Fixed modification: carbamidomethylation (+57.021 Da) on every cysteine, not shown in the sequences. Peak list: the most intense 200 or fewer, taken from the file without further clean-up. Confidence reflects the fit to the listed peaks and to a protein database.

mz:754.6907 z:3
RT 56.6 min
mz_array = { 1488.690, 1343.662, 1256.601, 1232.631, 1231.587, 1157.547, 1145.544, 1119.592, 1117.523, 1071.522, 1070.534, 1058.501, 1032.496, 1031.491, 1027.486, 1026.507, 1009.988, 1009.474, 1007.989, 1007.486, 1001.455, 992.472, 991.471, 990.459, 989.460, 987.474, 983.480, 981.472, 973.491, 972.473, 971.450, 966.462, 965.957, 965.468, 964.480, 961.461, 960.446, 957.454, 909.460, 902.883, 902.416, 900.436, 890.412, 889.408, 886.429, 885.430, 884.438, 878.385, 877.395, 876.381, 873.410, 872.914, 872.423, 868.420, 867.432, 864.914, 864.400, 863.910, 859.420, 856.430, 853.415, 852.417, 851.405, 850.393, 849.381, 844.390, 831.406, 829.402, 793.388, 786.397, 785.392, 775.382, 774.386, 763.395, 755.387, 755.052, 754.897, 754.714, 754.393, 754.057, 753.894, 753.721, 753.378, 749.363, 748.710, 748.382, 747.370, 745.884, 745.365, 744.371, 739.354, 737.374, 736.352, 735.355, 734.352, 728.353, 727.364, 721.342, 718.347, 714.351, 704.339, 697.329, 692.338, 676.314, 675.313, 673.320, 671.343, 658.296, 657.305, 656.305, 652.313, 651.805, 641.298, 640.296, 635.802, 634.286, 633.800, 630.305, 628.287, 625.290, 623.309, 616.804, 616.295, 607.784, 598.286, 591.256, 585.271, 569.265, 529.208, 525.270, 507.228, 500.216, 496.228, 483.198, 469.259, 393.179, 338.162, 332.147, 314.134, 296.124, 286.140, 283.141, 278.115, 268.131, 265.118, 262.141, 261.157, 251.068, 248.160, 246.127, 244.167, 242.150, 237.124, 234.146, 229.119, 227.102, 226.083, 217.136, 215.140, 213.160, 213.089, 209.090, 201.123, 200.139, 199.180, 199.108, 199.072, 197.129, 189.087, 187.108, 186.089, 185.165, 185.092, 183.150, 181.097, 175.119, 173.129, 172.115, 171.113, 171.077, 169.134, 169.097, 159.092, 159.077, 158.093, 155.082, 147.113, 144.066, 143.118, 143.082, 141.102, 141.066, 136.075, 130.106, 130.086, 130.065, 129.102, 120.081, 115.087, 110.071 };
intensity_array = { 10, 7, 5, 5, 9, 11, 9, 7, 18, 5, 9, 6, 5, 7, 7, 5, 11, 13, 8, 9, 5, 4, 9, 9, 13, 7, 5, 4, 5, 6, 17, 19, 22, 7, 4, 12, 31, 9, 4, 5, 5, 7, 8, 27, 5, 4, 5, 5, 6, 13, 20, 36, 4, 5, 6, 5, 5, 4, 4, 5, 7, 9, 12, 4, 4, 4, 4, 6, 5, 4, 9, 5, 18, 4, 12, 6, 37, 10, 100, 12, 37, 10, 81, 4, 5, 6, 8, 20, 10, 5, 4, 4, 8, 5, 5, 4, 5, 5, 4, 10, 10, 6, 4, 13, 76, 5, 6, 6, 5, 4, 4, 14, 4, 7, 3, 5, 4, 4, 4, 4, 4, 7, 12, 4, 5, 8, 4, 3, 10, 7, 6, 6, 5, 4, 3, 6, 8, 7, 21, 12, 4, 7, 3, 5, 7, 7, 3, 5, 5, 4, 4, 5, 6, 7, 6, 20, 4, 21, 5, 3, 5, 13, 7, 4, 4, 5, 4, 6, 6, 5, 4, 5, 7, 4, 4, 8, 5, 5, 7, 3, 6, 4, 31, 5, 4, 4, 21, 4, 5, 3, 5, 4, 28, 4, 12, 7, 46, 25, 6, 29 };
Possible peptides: {"[Acetyl]-TTSWSDRLQNAADVPANMDK": "90%"}
Elemental formula: C94H148N28O35S | Monoisotopic mass: 2261.0383 Da | Share of listed intensity explained: 41% | Backbone bonds with an ion: 17 of 19 | Protein match: Cytosolic purine 5'-nucleotidase (Nt5c2, Q3V1L4) | Position in protein: 2-21 | Protein's organism: Mus musculus | Measured neutral mass: 2261.050 Da | Order taken from the database: D6-R7, P15-A16
Peak assignments: 115.087 int AA-28, 129.102 y1-18, 130.086 y1-17, 130.106 y1-18 M+1, 141.102 int PA-28, 143.082 int AA, 144.066 b1, 147.113 y1, 158.093 int NA-28, 159.092 imm. W, 169.097 int PA, 169.134 int VP-28, 171.077 int TS-18, 186.089 int NA, 189.087 int TS, 197.129 int VP, 227.102 b2-18, 242.150 int LQ, 262.141 y2, 283.141 int PAN, 286.140 int ADV, 314.134 b3-18, 332.147 b3, 338.162 y6^2, 393.179 y3, 500.216 b4-18, 507.228 y4, 529.208 int PANMD, 607.784 b10-17^2, 616.295 b10^2, 628.287 y12-18^2, 651.805 b11^2, 652.313 b11^2 M+1, 657.305 y6-18, 658.296 y6-17, 673.320 y18^3, 675.313 y6, 676.314 y6 M+1, 774.386 y7, 775.382 y7 M+1, 829.402 y15^2, 863.910 y16-18^2, 864.400 y16-17^2, 872.914 y16^2, 873.410 y16^2 M+1, 876.381 b7, 889.408 y8, 890.412 y8 M+1, 957.454 y17-17^2, 960.446 y9, 965.957 y17^2, 966.462 y17^2 M+1, 971.450 b8-18, 989.460 b8, 990.459 b8 M+1, 991.471 b8 M+2, 992.472 b8 M+3, 1009.474 y18^2, 1031.491 y10, 1032.496 y10 M+1, 1117.523 b9, 1145.544 y11, 1231.587 b10, 1488.690 b13

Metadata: The study covers Homo sapiens and Mus musculus. Sample details: strain: C57BL/6; material: cerebellum; genotype: Sacs knockout; extract: whole tissue lysate (8 M urea); method: Orbitrap Exploris 480. The protease used was trypsin. Ions fragmented via HCD.